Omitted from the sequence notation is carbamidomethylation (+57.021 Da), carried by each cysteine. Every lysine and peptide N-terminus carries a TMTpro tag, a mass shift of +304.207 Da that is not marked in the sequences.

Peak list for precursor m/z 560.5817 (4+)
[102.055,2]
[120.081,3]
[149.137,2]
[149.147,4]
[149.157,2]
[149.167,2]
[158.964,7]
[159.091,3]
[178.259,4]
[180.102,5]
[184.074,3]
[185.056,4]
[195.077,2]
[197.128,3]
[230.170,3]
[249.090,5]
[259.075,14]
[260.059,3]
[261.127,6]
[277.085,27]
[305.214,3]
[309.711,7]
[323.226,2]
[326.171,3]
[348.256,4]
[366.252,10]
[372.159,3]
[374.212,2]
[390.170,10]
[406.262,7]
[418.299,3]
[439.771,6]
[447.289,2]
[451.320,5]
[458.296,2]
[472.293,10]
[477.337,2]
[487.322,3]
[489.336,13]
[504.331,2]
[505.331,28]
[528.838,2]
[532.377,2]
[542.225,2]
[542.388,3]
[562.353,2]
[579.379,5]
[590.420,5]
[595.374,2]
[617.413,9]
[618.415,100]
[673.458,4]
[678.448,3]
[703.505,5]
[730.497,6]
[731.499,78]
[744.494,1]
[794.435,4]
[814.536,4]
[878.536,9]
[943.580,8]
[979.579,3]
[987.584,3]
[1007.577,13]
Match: LAALADQWQFLVQK [0.90]
Formula: C93[13C]14H169N21[15N]4O26
Theoretical neutral mass: 2238.3022 Da
Mass error: -2.0 ppm
Explained intensity: 10%
Bond coverage: 8 of 13
From protein: Spectrin alpha chain, non-erythrocytic 1 (Sptan1, P16546)
Protein positions: 1633-1646
Measured neutral mass: 2238.298 Da
Order taken from the database: A3-L4, D6-Q7, W8-L11
Labelled peaks: 451.320 y1; 579.379 y2; 678.448 y3; 418.299 b1; 489.336 b2; 673.458 b4; 744.494 b5; 987.584 b7; 562.353 y2-17; 532.377 a3; 120.081 imm F; 159.091 imm W; 305.214 intact tag

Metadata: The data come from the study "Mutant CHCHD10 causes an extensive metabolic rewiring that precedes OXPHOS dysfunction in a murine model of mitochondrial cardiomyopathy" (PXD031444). Biological source: Mus musculus. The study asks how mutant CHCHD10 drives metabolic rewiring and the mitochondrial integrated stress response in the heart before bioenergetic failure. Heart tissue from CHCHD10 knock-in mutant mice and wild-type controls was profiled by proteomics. Sample details: material: heart. Protein cleavage by trypsin. The peptide ions were fragmented by HCD; the mass spectrometer was Orbitrap Fusion Lumos.